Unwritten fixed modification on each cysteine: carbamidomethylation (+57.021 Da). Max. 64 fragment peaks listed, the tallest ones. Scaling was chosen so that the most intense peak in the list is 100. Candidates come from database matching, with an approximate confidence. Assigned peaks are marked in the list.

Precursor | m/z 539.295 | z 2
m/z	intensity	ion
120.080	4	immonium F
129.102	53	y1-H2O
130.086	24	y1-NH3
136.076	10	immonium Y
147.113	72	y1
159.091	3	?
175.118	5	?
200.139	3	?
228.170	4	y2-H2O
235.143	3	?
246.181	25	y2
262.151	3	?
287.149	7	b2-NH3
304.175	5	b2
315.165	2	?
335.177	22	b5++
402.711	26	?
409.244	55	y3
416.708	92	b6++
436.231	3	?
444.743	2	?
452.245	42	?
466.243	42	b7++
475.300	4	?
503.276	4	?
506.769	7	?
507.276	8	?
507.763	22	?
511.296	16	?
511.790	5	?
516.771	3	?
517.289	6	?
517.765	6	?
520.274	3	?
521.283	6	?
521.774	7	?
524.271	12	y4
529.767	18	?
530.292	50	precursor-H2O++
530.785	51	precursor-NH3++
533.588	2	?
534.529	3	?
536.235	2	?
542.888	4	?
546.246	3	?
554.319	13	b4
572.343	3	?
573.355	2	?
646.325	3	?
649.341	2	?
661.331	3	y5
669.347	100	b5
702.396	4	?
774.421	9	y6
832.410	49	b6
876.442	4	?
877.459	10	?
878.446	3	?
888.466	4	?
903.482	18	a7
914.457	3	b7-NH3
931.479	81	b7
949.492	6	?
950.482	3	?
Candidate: FRLHDYVK 99%
Modified residues: none
Formula: C51H76N14O12
Calculated monoisotopic mass: 1076.5767 Da
Explained intensity: 75%
Backbone bonds with an ion: 6 of 7

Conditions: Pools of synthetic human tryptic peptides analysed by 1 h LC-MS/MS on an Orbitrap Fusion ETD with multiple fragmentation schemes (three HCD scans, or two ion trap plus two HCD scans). The sample: run type: standard. Note that fragmentation was by HCD. Source: synthetic peptides.